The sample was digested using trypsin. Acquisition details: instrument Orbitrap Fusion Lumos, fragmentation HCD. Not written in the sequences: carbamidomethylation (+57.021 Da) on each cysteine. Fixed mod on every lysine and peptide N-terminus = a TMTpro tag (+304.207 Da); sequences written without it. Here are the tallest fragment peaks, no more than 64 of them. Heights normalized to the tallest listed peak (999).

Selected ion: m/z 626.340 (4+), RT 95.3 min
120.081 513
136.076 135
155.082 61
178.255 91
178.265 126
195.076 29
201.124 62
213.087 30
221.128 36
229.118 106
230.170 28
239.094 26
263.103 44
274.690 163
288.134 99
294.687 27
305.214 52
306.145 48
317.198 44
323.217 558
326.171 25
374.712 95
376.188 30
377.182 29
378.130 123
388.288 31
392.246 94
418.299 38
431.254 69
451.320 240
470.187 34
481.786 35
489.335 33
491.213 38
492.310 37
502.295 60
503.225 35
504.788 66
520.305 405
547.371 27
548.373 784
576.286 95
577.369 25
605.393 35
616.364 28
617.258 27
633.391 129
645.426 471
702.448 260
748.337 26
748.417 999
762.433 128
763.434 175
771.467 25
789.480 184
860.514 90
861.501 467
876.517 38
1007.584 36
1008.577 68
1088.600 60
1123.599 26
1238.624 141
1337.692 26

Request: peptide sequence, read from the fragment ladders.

A neutral mass of 2501.331 Da follows from the precursor at m/z 626.340 with charge 4+.

y series, read from the C-terminus, starting from water plus a proton (19.018):
y1 451.320: +432.302 = K(+304.21)
y2 548.373: +97.053 = P
y3 645.426: +97.053 = P
y4 702.448: +57.022 = G
y5 789.480: +87.032 = S
y6 860.514: +71.034 = A
y7 1007.584: +147.070 = F
Gap from the last y ion to MH+: 1494.75 = a gap, left open

b-ion series, N-terminus onward, starting at 1.007 (a proton):
b1 392.246: +391.239 = S with the terminal +304.21
b2 520.305: +128.059 = Q
b3 633.391: +113.086 = L/I
b4 748.417: +115.026 = D
b5 861.501: +113.084 = L/I
b6 1008.577: +147.076 = F
b7 1123.599: +115.022 = D
b8 1238.624: +115.025 = D
b9 1337.692: +99.068 = V

Given the precursor mass, the b ion at 1337.692 and the y ion at 1007.584 break bonds that are 158.07 apart: a gap that could be A + S, or G + T

Combined: SQLDLFDDV<gap 158.07>FASGPPK. These steps give only the mass of each gap. Mass does not tell L from I, so L stands for either.

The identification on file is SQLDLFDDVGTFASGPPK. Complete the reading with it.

GT accounts for the 158.07 gap (calc. 158.069).
The whole peptide comes to 2501.330 Da, against 2501.331 measured.

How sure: almost certain, 99%
Annotated peaks: 120.081 F immonium, 155.082 int(GP), 201.124 int(LD-CO), 229.118 int(LD), 263.103 int(FD), 274.690 y2^2, 288.134 int(GTF-H2O), 305.214 tag ion, 306.145 int(GTF), 323.217 y3^2, 376.188 int(DLF), 377.182 int(GTFA), 378.130 int(FDD), 392.246 b1, 451.320 y1, 491.213 int(DLFD), 492.310 a2, 502.295 b2-H2O, 520.305 b2, 548.373 y2, 605.393 a3, 616.364 b3-NH3, 633.391 b3, 645.426 y3, 702.448 y4, 748.417 b4, 771.467 y5-H2O, 789.480 y5, 860.514 y6, 861.501 b5, 1007.584 y7, 1008.577 b6, 1123.599 b7, 1238.624 b8, 1337.692 b9